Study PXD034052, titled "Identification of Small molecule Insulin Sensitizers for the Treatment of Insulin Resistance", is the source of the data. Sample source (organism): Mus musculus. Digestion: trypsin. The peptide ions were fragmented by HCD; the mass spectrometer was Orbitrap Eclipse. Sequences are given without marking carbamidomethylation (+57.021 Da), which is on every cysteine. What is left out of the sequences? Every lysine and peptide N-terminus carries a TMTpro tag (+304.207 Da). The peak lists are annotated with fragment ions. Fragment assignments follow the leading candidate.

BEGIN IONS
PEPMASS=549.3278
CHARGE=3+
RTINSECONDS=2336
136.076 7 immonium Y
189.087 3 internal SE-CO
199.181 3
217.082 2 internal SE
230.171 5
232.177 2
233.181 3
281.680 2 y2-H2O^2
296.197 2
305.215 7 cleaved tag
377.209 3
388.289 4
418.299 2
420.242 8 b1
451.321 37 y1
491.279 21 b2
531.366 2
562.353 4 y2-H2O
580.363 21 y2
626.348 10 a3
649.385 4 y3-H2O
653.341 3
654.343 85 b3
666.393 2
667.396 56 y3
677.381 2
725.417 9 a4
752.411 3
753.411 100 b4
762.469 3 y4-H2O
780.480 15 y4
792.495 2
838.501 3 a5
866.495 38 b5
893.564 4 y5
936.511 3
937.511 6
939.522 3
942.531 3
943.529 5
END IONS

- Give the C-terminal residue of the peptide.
  K = lysine.

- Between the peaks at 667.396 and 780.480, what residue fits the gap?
  A difference of 113.084 is observed; it matches leucine or isoleucine (L/I), residue mass 113.084.

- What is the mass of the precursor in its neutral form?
  Neutral mass: 1644.962 Da; formula: (m/z − 1.00728) × 3.

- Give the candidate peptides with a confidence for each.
  DAYVLLSEK (0.99)

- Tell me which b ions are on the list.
  b1, b2, b3, b4 and b5.

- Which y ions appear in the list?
  y1, y2, y3, y4 and y5.

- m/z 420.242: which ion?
  The peak at m/z 420.242 is assigned to b1, which represents the first residue (D), charge 1+.

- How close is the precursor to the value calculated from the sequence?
  The mass error is +1.9 ppm, as the calculated m/z is 549.3267.